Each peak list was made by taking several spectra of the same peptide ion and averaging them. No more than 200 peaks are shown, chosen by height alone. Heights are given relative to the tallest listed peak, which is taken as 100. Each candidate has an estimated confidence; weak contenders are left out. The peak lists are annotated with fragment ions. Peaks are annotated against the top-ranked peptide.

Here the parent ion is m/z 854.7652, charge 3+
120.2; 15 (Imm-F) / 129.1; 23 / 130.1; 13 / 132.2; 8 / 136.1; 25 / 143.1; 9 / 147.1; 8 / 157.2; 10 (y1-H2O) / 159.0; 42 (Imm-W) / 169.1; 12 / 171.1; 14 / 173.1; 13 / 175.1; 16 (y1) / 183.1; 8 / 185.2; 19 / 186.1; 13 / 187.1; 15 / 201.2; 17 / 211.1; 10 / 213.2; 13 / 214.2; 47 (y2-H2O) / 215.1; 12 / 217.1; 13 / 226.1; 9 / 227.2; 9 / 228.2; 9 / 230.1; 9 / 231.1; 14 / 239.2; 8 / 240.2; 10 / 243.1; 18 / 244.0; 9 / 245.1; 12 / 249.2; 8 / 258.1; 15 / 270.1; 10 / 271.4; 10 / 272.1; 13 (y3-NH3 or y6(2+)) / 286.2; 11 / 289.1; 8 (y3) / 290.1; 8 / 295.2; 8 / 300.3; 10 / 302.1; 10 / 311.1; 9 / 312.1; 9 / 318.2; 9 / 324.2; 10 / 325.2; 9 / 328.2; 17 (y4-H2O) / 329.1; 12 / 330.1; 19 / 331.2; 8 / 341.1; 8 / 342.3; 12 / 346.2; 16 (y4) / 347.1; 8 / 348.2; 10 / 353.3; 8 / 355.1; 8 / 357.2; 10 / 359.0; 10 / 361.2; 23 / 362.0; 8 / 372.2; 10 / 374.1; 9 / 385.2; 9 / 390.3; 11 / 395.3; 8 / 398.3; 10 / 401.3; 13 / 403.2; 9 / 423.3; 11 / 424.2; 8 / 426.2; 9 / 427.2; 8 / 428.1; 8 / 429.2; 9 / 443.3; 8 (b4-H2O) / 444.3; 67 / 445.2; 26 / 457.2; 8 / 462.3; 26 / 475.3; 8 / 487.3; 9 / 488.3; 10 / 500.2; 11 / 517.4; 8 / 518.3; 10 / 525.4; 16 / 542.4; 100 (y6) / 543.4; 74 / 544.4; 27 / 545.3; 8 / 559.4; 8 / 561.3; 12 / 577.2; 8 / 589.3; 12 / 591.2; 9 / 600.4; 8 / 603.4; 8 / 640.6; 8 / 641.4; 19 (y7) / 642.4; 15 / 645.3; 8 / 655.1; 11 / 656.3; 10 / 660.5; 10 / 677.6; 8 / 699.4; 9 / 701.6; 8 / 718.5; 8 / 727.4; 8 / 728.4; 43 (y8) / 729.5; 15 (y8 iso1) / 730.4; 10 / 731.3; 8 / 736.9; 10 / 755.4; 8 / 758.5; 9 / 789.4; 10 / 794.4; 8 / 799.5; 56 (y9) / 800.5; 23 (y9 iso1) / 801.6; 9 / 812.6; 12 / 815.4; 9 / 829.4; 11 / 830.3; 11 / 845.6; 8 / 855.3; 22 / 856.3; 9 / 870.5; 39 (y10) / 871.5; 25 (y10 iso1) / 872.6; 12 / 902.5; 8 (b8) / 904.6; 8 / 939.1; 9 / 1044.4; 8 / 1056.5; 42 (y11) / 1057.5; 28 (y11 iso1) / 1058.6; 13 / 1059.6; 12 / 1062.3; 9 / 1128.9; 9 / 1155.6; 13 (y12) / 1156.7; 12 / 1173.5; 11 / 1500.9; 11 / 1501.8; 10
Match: [+42.0106]-AVFTVVN[+0.9840]QC[+57.0215]PFTVWAASVPVGGGR - low; alternatively [+42.0106]-AVFTVVNQ[+0.9840]C[+57.0215]PFTVWAASVPVGGGR - very low

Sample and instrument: Material from Zea mays was analysed. Fragmentation technique: HCD. Fragments were measured at unit resolution, so match them within 0.5 m/z.